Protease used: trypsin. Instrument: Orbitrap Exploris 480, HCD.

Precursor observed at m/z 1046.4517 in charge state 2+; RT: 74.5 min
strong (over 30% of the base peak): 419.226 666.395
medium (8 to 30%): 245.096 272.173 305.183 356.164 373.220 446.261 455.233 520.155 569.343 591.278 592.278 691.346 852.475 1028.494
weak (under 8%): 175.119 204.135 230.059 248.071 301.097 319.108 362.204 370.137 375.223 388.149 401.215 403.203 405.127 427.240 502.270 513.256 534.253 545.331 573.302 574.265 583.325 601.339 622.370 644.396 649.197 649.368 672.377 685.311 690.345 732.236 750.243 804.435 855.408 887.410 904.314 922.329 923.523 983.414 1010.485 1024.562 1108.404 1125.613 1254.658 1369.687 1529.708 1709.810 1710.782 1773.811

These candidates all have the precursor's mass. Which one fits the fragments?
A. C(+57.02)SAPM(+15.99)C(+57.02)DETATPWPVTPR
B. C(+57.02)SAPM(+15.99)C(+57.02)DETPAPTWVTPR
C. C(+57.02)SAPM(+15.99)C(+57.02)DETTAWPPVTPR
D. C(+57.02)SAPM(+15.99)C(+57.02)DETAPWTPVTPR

Option C.

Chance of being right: 0.99
Matched peaks:
175.119	y(1)
230.059	b(2)-H2O
245.096	int PM(+15.99)
248.071	b(2)
272.173	y(2)
301.097	b(3)-H2O
319.108	b(3)
373.220	y(3)
405.127	int PM(+15.99)C(+57.02)
520.155	int PM(+15.99)C(+57.02)D
569.343	y(5)
649.197	int PM(+15.99)C(+57.02)DE
649.368	y(6)-NH3
666.395	y(6)
750.243	int PM(+15.99)C(+57.02)DET
852.475	y(7)
855.408	y(15)-CH4SO^2
887.410	y(15)^2
923.523	y(8)
1024.562	y(9)
1125.613	y(10)
1254.658	y(11)
1369.687	y(12)
1529.708	y(13)
1709.810	y(15)-CH4SO
1773.811	y(15)